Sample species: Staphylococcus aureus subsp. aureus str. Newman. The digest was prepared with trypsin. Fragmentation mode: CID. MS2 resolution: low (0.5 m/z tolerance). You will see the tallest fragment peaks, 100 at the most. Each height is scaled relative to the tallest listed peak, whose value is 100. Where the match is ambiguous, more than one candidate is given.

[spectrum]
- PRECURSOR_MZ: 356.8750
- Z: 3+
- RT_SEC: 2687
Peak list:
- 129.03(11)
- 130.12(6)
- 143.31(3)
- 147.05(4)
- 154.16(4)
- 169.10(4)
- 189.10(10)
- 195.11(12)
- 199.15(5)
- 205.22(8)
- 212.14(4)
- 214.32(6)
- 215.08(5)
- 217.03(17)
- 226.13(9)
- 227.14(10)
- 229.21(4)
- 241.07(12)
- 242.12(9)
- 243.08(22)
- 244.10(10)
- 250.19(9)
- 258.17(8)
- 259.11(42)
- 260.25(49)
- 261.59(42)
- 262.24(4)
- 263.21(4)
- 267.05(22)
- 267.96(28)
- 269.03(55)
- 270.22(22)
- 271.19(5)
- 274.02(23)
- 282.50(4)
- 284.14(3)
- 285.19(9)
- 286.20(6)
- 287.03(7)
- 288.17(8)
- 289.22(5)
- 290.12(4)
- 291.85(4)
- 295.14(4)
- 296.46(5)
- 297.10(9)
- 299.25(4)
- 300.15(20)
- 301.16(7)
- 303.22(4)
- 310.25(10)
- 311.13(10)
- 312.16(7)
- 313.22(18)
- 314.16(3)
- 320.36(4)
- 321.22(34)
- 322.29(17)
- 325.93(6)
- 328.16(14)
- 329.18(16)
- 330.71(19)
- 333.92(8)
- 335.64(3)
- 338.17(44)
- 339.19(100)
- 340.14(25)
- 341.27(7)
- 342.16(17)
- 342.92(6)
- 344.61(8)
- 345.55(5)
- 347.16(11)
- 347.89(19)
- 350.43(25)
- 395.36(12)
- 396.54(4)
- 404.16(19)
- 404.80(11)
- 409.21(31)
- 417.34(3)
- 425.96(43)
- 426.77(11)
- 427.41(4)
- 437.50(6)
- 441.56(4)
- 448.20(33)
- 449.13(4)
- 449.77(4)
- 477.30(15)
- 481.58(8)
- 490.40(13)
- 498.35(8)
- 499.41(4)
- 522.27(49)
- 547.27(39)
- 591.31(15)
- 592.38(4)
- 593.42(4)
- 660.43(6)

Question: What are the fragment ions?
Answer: 147.05 = y1 | 310.25 = y2 | 409.21 = y3 | 522.27 = y4 | 261.59 = y4^2+ | 448.20 = b4 | 547.27 = b5 | 660.43 = b6 | 330.71 = b6^2+ | 449.13 = b4 13C

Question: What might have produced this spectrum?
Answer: KGDFVIVYK
How sure: 95%
Lower-ranked matches: none found

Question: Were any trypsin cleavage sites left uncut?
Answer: 1 (after K1).

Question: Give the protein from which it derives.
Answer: Uncharacterized protein (NWMN_2283, A0A0H3KA78), residues 74 to 82.